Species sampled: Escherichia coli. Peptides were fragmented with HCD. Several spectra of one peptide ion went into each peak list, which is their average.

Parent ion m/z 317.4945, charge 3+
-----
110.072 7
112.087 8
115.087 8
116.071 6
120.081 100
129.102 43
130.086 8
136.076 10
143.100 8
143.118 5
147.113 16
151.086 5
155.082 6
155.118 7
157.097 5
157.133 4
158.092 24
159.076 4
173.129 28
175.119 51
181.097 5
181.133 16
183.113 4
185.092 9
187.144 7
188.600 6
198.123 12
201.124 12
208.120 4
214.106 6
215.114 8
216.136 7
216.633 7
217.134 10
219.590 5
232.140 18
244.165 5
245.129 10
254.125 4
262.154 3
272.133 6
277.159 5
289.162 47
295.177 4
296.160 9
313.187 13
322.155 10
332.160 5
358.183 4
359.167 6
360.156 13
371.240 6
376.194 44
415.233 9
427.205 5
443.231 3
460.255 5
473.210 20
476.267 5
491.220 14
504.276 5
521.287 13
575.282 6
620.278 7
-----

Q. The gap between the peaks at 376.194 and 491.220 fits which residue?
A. The spacing comes out at 115.026. That corresponds to aspartate (D), residue mass 115.027.

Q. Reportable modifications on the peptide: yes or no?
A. No reportable modification.

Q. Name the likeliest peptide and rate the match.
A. KSPFDSGGR (high)

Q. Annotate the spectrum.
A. 175.119 y1 +R, 232.140 y2 +G, 289.162 y3 +G, 376.194 y4 +S, 188.600 y4^2, 491.220 y5 +D, 216.136 b2 +KS, 313.187 b3 +P, 157.097 b3^2, 460.255 b4 +F, 575.282 b5 +D, 158.092 y1-NH3, 215.114 y2-NH3, 272.133 y3-NH3, 358.183 y4-H2O, 359.167 y4-NH3, 473.210 y5-H2O, 620.278 y6-H2O, 198.123 b2-H2O, 295.177 b3-H2O, 296.160 b3-NH3, 443.231 b4-NH3, 185.092 SP internal, 217.134 PF-CO internal, 245.129 PF internal, 332.160 SPF internal, 360.156 PFD internal, 112.087 immonium R-NH3, 120.081 immonium F

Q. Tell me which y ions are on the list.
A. y1, y2, y3, y4 and y5.

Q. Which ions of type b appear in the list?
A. b2, b3, b4 and b5.

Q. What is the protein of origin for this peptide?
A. Peptide chain release factor RF2 (prfB, P07012), residues 204 to 212.

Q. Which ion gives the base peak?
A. m/z 120.081, ion immonium F, the immonium ion of phenylalanine.